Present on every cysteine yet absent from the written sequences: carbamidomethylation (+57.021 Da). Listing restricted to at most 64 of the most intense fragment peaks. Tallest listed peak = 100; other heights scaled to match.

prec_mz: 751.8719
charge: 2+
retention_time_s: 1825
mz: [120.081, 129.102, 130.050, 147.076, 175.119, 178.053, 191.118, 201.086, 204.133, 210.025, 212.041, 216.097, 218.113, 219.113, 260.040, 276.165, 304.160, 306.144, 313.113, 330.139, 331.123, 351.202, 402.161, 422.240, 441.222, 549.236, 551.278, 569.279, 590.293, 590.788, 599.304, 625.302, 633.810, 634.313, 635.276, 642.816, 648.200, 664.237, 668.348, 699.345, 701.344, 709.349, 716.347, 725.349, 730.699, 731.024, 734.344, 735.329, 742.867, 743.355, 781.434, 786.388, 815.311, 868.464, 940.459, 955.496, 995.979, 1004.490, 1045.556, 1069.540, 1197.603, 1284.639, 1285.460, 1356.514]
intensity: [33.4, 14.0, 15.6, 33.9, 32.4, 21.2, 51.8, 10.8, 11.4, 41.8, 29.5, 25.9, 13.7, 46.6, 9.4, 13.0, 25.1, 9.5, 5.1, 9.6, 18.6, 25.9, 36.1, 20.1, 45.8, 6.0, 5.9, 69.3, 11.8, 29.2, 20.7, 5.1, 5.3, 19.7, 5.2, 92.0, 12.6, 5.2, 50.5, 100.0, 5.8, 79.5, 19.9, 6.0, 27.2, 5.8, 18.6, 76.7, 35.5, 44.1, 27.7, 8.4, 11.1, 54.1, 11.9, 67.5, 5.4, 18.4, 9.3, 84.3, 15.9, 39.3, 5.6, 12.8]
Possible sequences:
* AFSQNSSLVQHER: 99%
Mods: none | Formula: C63H99N21O22 | Calculated mass: 1501.7274 Da | Precursor error: +1.3 ppm | Share of listed intensity explained: 56% | Species: Homo sapiens | Neutral mass: 1501.729 Da | Order not fixed by the main ion series: none
Assignments:
120.081: immonium F
175.119: y(1)+
191.118: a(2)+
216.097: int(SQ)
219.113: b(2)+
304.160: y(2)+
306.144: b(3)+
330.139: int(SQN)
441.222: y(3)+
569.279: y(4)+
590.293: y(10)-H2O++
590.788: y(10)-NH3++
599.304: y(10)++
633.810: y(11)-H2O++
634.313: y(11)-NH3++
635.276: b(6)+
642.816: y(11)++
668.348: y(5)+
716.347: y(12)++
742.867: parent-H2O++
743.355: parent-NH3++
781.434: y(6)+
868.464: y(7)+
955.496: y(8)+
1069.540: y(9)+
1197.603: y(10)+
1284.639: y(11)+

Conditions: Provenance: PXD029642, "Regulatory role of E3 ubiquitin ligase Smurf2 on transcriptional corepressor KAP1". Organism(s): Homo sapiens. Conditions of this sample: strain: HEK293T; material: cells; genotype: FLAG-KAP1 overexpression. The sample was digested using trypsin. Mass spectrometer Q Exactive, fragmentation HCD.